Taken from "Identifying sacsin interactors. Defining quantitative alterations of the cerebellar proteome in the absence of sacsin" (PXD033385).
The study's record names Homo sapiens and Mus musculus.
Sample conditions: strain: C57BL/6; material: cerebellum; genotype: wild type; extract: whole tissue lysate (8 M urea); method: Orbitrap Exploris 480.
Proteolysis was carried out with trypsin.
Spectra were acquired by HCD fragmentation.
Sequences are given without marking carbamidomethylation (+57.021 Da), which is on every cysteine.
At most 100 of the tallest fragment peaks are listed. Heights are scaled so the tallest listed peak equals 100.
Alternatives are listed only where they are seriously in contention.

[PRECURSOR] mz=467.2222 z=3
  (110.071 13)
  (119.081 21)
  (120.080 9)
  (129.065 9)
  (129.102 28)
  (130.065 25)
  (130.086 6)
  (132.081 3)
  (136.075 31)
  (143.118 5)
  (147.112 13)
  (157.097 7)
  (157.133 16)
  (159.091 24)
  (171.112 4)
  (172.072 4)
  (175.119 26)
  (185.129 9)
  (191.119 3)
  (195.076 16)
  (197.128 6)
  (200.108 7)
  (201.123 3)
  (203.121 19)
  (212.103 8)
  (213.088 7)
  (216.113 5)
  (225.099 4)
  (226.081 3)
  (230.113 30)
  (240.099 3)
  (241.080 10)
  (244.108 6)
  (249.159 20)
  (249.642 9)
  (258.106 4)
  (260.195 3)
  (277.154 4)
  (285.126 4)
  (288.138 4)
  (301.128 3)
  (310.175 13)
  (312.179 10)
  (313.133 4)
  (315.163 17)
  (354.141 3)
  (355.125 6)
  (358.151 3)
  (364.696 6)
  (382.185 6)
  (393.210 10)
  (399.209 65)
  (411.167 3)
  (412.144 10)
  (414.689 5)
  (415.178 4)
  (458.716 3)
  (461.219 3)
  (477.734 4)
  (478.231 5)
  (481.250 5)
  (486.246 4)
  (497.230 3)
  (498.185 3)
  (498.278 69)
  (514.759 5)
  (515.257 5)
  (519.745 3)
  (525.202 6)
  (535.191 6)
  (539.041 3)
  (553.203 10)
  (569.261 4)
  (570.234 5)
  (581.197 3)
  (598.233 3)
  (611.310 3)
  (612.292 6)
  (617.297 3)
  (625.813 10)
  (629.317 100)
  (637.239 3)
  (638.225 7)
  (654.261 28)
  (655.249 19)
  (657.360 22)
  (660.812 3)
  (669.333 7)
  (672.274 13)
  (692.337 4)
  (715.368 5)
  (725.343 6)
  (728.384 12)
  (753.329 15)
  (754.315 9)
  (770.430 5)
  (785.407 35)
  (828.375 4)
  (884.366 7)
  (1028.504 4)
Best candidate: QENGWGVMVSHR (99%)
Elemental formula: C59H90N20O18S | Calculated mass: 1398.6463 Da | Matched intensity: 63% | Bond coverage: 10 of 11 | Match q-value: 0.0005 | Specificity: one end was not made by the enzyme
Peak annotations:
- imm. H, 110.071
- int(GV-CO), 129.102
- int(GV), 157.097
- imm. W, 159.091
- int(NG), 172.072
- y1, 175.119
- y3++, 200.108
- int(GW-CO), 216.113
- int(SH), 225.099
- a2, 230.113
- b2-H2O, 240.099
- b2-NH3, 241.080
- int(GW), 244.108
- y4++, 249.642
- b2, 258.106
- int(GVM), 288.138
- int(GWG), 301.128
- y2, 312.179
- y5++, 315.163
- b3-H2O, 354.141
- b3-NH3, 355.125
- int(NGW), 358.151
- y6++, 364.696
- y3-NH3, 382.185
- y7++, 393.210
- y3, 399.209
- b4-H2O, 411.167
- b4-NH3, 412.144
- prec-H2O+++, 461.219
- y8-NH3++, 477.734
- y8-NH3++ isotope, 478.231
- y4-NH3, 481.250
- y8++, 486.246
- y4, 498.278
- y9++, 514.759
- y9++ isotope, 515.257
- y5-H2O, 611.310
- y5-NH3, 612.292
- y5, 629.317
- b6-H2O, 654.261
- b6-NH3, 655.249
- b6, 672.274
- y6, 728.384
- b7-H2O, 753.329
- b7-NH3, 754.315
- y7, 785.407
- b8-H2O, 884.366
- y9, 1028.504